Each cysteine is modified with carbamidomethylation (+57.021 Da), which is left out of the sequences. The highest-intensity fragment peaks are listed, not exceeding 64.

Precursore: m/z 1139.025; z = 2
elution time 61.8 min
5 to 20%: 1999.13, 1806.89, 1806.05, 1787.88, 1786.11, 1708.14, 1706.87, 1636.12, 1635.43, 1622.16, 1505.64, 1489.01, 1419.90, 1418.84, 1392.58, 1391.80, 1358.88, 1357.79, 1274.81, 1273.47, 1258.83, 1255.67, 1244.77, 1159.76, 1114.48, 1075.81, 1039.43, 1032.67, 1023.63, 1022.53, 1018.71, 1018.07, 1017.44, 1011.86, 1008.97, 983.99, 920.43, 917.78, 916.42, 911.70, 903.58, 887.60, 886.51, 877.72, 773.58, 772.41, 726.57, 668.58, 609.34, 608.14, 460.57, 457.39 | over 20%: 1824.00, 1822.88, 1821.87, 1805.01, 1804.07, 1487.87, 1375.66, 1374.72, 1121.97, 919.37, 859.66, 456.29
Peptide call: EALNNTFITNHYSSNDPDPK
Confidence in the match: secure, 99%
Alternative assignments: -
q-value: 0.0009
Protein match: Branched-chain amino acid transport system substrate-binding protein (HNR31_002564, A0A7V9Z872)
Location: 286-305
Protein's organism: Thermaerobacillus caldiproteolyticus
Observed mass: 2276.035 Da
Residues whose order the peaks leave open: E1-F7, T9-H11, S13-N15, P17-K20
Ions assigned: 456.29 [y4] | 457.39 [y4 iso1] | 772.41 [y7 or b7-H2O] | 859.66 [y15-H2O++ or y8] | 886.51 [b8-NH3] | 887.60 [b8-NH3 iso1] | 903.58 [b8] | 911.70 [b16++] | 916.42 [y16-H2O++] | 1022.53 [y9] | 1357.79 [y12-NH3] | 1374.72 [y12] | 1375.66 [y12 iso1] | 1418.84 [b12] | 1419.90 [b12 iso1] | 1487.87 [y13] | 1489.01 [y13 iso1] | 1706.87 [b15] | 1821.87 [b16] | 1822.88 [b16 iso1]

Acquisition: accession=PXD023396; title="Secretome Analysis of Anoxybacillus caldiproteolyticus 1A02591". Sample from Thermaerobacillus caldiproteolyticus. Experimental condition: strain: 1A02591; material: culture supernatant (secretome); medium: casein medium (0.3% casein, 0.2% yeast extract, artificial seawater, pH 7.5); time: 12 h growth at 55°C; extract: TCA/acetone precipitated proteins, trypsin digest; genome: JAEILW000000000. Enzymatic digestion was performed using trypsin. How were the spectra acquired? On LTQ Orbitrap Elite, using CID. The fragment scans are low resolution (about ±0.5 m/z).